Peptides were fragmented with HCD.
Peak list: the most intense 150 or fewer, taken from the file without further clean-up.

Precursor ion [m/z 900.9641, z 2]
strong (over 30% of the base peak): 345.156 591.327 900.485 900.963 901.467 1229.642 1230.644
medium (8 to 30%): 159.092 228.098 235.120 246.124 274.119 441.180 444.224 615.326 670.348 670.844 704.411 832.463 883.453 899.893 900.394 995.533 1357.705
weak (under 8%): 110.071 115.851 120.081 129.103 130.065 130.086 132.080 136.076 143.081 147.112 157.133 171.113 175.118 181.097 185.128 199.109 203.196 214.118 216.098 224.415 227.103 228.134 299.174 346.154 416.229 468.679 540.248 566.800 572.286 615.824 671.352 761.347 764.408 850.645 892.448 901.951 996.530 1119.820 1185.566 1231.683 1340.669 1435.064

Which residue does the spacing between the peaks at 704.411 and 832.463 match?
Gap 128.052: glutamine (Q), residue mass 128.059.

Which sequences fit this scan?
- SWAVQPHYQLPTAFR (very strong)

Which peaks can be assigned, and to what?
immonium H	110.071
immonium F	120.081
immonium Y	136.076
immonium W	159.092
int. AV	171.113
y1	175.118
int. PT-H2O	181.097
int. PT	199.109
int. VQ	228.134
int. PH	235.120
a2	246.124
b2	274.119
int. AVQ	299.174
b3	345.156
a4	416.229
b4	444.224
y9^2+	566.800
b5	572.286
y5	591.327
y10^2+	615.326
y10^2+ iso1	615.824
y11-H2O^2+	670.348
y11-H2O^2+ iso1	670.844
y11-H2O^2+ iso2	671.352
y6	704.411
y13^2+	764.408
y7	832.463
parent-NH3^2+	892.448
parent^2+	900.963
parent^2+ iso1	901.467
y8	995.533
y8 iso1	996.530
y10	1229.642
y10 iso1	1230.644
y11-NH3	1340.669
y11	1357.705

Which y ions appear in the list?
y1, y5, y6, y7, y8, y9, y10, y11 and y13.